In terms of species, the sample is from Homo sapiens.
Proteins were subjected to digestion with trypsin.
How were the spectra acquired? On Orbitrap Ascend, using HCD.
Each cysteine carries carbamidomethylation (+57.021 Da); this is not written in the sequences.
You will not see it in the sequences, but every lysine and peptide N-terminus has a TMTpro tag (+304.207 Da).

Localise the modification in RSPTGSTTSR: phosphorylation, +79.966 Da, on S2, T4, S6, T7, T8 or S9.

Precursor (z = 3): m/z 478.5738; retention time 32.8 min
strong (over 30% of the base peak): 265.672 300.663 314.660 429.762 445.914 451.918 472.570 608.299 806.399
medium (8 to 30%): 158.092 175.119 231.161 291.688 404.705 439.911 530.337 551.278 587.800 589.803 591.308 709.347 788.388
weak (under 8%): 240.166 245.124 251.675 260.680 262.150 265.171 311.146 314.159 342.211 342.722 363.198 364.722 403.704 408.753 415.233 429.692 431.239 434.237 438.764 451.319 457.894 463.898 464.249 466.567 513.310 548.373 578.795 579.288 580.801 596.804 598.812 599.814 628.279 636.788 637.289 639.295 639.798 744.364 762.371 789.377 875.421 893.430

With the modification on S2 there is a fit to b2^2 at 314.660, y7 at 709.347 and y8 at 806.399; with it on T4 there is not. The fragment evidence, b2^2 at 314.660, y6 at 608.299 and y8 at 806.399, agrees with S2 but not with S6. Localization to S2 is in line with b2^2 at 314.660, y6 at 608.299 and y8 at 806.399; localization to T7 is not. S2 is the site: RS[Phospho]PTGSTTSR.

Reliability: very strong
Matched peaks: 158.092: y1-NH3, 175.119: y1, 231.161: b1^2, 245.124: y2-NH3, 262.150: y2, 265.672: b2-H3PO4^2, 314.660: b2^2, 363.198: y3, 364.722: b4-H3PO4^2, 403.704: y8^2, 404.705: b4-H2O^2, 445.914: p-H3PO4^3, 464.249: y4, 472.570: p-H2O^3, 530.337: b2-H3PO4, 551.278: y5, 608.299: y6, 709.347: y7, 788.388: y8-H2O, 789.377: y8-NH3, 806.399: y8, 875.421: y9-H3PO4